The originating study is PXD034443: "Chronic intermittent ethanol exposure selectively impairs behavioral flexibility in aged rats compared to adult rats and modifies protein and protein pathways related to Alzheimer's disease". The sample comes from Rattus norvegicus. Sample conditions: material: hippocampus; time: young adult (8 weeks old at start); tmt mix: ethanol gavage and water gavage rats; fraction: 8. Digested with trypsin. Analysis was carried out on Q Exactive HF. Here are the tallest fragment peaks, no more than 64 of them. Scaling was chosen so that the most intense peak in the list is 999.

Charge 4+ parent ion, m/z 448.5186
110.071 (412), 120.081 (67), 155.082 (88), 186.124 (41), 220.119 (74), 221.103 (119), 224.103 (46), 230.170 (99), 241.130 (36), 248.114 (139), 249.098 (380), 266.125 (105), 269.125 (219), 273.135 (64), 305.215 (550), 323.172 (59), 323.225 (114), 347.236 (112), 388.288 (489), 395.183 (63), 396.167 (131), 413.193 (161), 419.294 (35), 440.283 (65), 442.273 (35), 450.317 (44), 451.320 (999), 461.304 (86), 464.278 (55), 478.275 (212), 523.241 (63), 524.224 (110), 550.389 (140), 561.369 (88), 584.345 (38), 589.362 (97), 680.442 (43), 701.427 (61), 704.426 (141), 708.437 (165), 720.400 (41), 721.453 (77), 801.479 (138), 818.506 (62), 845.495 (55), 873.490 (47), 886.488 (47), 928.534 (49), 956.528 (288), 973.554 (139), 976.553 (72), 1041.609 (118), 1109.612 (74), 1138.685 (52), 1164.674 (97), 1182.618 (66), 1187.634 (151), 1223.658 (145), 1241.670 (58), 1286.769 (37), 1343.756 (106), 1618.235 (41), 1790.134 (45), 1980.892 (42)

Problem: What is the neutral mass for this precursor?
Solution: With 1.00728 as the proton mass, (m/z − 1.00728) × 4 = 1790.045 Da.

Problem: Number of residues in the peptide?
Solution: It contains 10 residues.

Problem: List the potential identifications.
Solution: QHFQK(tmtpro)PGNVK(tmtpro) (almost certain, 99%)

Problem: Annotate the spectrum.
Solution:
m/z 451.320: y1
m/z 305.215: whole tag
m/z 110.071: imm H
m/z 249.098: b2-NH3
m/z 956.528: b5-NH3
m/z 269.125: internal PGN
m/z 478.275: b5-H2O(2+)
m/z 708.437: internal FQK(tmtpro)
m/z 413.193: b3
m/z 1223.658: b8-H2O
m/z 704.426: y4-NH3
m/z 550.389: y2
m/z 248.114: b2-H2O
m/z 973.554: b5
m/z 801.479: y5-NH3
m/z 396.167: b3-NH3
m/z 524.224: b4-NH3
m/z 266.125: b2
m/z 155.082: internal PG
m/z 561.369: internal QK(tmtpro)
m/z 721.453: y4
m/z 1109.612: b7-H2O
m/z 120.081: imm F
m/z 395.183: b3-H2O
m/z 523.241: b4-H2O
m/z 818.506: y5
m/z 701.427: internal K(tmtpro)PGN
m/z 1241.670: b8
m/z 845.495: internal HFQK(tmtpro)

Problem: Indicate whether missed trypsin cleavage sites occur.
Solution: None were missed.